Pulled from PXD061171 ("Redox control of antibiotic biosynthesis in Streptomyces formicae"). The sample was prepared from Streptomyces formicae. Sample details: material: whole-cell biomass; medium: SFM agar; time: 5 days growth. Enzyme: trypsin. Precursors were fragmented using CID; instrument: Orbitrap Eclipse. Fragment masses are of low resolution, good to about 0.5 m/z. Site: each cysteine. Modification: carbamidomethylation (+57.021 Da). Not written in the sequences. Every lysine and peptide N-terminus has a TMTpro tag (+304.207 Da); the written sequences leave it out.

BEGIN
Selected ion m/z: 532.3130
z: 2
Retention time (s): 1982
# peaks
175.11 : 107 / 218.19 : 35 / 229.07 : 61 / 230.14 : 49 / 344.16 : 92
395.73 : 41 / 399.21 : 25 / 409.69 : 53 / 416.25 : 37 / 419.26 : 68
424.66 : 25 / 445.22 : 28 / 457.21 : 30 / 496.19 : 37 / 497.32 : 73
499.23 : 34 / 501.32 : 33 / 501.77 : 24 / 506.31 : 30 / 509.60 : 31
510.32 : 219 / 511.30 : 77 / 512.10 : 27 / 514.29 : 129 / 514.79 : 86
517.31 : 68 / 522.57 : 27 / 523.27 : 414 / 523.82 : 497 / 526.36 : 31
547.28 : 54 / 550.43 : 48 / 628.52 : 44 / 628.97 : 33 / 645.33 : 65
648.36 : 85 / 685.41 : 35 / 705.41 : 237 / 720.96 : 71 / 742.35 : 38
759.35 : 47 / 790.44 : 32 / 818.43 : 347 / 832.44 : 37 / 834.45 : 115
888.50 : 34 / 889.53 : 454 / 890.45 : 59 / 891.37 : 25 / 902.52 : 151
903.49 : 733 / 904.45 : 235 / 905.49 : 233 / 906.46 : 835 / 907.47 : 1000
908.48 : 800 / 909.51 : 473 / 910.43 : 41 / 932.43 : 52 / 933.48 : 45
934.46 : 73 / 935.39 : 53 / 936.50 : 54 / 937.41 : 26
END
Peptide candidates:
- NQTGIAR, probability 99%
Monoisotopic mass: 1062.6106 Da; Share of listed intensity explained: 23%; Backbone bonds with an ion: 6 of 6; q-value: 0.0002
Peak labels:
* 175.11 = y1
* 399.21 = y4-NH3
* 416.25 = y4
* 419.26 = b1
* 499.23 = y5-H2O
* 517.31 = y5
* 523.27 = p-H2O²⁺
* 547.28 = b2
* 645.33 = y6
* 648.36 = b3
* 705.41 = b4
* 790.44 = a5
* 818.43 = b5
* 889.53 = b6
* 890.45 = b6 iso1